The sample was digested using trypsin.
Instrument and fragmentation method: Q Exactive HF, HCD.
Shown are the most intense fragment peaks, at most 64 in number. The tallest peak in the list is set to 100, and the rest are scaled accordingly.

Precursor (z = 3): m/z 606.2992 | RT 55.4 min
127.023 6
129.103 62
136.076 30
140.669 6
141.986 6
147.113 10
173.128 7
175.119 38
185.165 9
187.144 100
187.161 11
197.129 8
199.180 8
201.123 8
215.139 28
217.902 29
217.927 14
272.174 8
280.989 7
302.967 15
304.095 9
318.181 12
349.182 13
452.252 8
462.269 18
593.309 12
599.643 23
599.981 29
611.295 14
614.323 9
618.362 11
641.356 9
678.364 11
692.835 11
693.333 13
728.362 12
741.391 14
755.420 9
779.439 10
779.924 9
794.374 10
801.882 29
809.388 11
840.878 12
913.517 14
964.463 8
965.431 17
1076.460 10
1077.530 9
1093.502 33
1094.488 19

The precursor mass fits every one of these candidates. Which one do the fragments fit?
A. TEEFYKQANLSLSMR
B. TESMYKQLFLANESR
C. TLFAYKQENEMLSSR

C, which is TLFAYKQENEMLSSR. Ion types: b and y; matched: 2 for A, 1 for B and 11 for C.

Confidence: 99%
Assignments: 187.14 [a2], 175.12 [y1], 1093.50 [y9], 136.08 [immonium Y], 801.88 [y13^2+], 215.14 [b2], 462.27 [y4], 965.43 [y8], 611.30 [y10^2+], 693.33 [y11^2+ isotope], 349.18 [y3], 728.36 [y12^2+], 593.31 [y5], 692.84 [y11^2+], 1076.46 [y9-17], 1077.53 [b9-18], 964.46 [b8-17], 197.13 [b2-18], 201.12 [internal LS], 173.13 [internal LS-28]